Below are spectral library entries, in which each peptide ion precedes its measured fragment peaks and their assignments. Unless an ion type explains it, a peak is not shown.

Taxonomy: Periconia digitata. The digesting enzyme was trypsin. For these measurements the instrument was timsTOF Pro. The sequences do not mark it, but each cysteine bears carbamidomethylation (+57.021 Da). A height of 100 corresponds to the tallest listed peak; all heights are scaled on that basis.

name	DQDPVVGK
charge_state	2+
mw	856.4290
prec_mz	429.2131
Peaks
mz:303.200, RelativeIntensity:32, ann:y3
mz:402.268, RelativeIntensity:10, ann:y4
mz:411.216, RelativeIntensity:8, ann:int. DPVV
mz:499.316, RelativeIntensity:100, ann:y5
mz:614.340, RelativeIntensity:79, ann:y6
mz:654.301, RelativeIntensity:11, ann:b6
mz:693.318, RelativeIntensity:18, ann:b7-H2O
mz:725.380, RelativeIntensity:17, ann:y7-NH3
mz:857.424, RelativeIntensity:59, ann:precursor
Est. probability: 90%

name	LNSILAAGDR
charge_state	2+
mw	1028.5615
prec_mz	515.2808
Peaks
mz:211.105, RelativeIntensity:2, ann:b2-NH3
mz:228.131, RelativeIntensity:2, ann:b2
mz:297.152, RelativeIntensity:1, ann:b3-H2O
mz:347.165, RelativeIntensity:3, ann:y3
mz:410.233, RelativeIntensity:9, ann:b4-H2O
mz:418.196, RelativeIntensity:10, ann:y4
mz:428.240, RelativeIntensity:5, ann:b4
mz:450.234, RelativeIntensity:2, ann:y9-NH3^2
mz:489.236, RelativeIntensity:42, ann:y5
mz:513.336, RelativeIntensity:1, ann:a5
mz:524.305, RelativeIntensity:3, ann:b5-NH3
mz:541.333, RelativeIntensity:4, ann:b5
mz:585.287, RelativeIntensity:2, ann:y6-NH3
mz:594.352, RelativeIntensity:2, ann:b6-H2O
mz:602.320, RelativeIntensity:99, ann:y6
mz:612.366, RelativeIntensity:1, ann:b6
mz:715.409, RelativeIntensity:27, ann:y7
mz:784.422, RelativeIntensity:1, ann:y8-H2O
mz:785.429, RelativeIntensity:9, ann:y8-NH3
mz:802.436, RelativeIntensity:100, ann:y8
mz:855.439, RelativeIntensity:1, ann:b9
mz:898.477, RelativeIntensity:4, ann:y9-H2O
mz:916.488, RelativeIntensity:19, ann:y9
Est. probability: 99%